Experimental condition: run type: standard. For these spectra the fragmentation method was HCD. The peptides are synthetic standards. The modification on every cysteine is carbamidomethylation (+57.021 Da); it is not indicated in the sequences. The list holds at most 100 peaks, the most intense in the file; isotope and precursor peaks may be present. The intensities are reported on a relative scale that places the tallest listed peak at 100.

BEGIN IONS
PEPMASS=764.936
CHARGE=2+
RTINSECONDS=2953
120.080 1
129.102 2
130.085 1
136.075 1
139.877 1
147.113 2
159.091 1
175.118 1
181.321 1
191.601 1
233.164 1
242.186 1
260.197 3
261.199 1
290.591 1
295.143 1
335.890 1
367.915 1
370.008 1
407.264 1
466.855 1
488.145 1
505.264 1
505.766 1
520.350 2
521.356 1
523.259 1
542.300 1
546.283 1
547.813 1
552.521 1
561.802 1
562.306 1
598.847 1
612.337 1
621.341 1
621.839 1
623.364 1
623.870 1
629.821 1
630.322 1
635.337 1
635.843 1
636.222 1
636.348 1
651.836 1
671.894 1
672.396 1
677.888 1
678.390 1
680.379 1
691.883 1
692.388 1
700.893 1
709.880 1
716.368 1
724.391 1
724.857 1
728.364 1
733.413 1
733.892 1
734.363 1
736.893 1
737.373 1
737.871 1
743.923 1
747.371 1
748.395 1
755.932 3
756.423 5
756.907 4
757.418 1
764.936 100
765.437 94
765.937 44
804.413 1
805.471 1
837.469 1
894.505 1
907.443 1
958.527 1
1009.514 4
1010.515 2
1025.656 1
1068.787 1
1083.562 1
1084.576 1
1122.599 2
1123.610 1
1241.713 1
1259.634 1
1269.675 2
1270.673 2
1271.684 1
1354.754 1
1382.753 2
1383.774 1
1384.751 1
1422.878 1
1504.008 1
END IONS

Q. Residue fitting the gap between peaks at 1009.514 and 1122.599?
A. The interval measures 113.085 and matches leucine or isoleucine (L/I), residue mass 113.084.

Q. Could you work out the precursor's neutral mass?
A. 1527.857 Da, where the mass equals 2 times (m/z − 1.00728).

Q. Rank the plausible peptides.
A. WPRQGVLGDLFLK
Match confidence: secure, 99%

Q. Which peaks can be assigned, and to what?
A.
mz,ion
147.113,y1 +K
260.197,y2 +L
407.264,y3 +F
520.350,y4 +L
692.388,y6 +GD
805.471,y7 +L
623.364,y11^2+
671.894,y12^2+ +P
724.391,b6
837.469,b7 +L
894.505,b8 +G
1009.514,b9 +D
505.264,b9^2+
1122.599,b10 +L
561.802,b10^2+
1269.675,b11 +F
635.337,b11^2+
1382.753,b12 +L
691.883,b12^2+
129.102,y1-H2O
130.085,y1-NH3
242.186,y2-H2O
1354.754,a12
755.932,parent-H2O^2+
756.423,parent-NH3^2+
764.936,parent^2+
120.080,immonium F
159.091,immonium W
261.199,y2 13C
505.766,b9^2+ 13C
521.356,y4 13C
562.306,b10^2+ 13C
623.870,y11^2+ 13C
635.843,b11^2+ 13C
636.348,b11^2+ 13C2
672.396,y12^2+ 13C
765.437,parent^2+ 13C
765.937,parent^2+ 13C2
1010.515,b9 13C
1123.610,b10 13C
1270.673,b11 13C
1271.684,b11 13C2

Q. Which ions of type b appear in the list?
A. b6, b7, b8, b9, b10, b11 and b12.

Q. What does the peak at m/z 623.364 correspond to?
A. m/z 623.364 is assigned as y11^2+, that is, the last 11 residues (RQGVLGDLFLK), charge 2+.

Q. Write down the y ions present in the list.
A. y1, y2, y3, y4, y6, y7, y11 and y12.